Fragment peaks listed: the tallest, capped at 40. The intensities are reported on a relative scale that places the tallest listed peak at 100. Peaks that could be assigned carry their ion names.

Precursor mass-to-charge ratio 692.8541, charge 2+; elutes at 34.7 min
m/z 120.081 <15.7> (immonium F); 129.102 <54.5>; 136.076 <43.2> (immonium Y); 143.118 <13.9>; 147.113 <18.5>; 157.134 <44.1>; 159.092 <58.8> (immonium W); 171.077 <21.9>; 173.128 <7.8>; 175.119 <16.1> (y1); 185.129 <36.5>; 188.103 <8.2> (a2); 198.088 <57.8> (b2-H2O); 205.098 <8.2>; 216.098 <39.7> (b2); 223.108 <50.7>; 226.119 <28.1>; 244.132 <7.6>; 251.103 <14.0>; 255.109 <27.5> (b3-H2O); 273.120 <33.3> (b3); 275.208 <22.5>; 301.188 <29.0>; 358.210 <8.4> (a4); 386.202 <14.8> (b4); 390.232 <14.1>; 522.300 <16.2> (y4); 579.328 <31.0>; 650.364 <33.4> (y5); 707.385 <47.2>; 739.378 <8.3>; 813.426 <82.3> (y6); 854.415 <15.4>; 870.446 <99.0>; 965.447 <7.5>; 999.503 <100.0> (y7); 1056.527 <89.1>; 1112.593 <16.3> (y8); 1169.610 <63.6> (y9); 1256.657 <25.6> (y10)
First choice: [Carbamidomethyl]-ASGLWYQSFLR, 0.80

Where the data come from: Biological source: Arabidopsis thaliana. Experimental condition: strain: Col-0; extract: anti-FLAG immunoprecipitation of pupylated proteins. Digestion of the proteins employed trypsin. The instrument was Orbitrap Fusion Lumos, and the fragmentation method was HCD.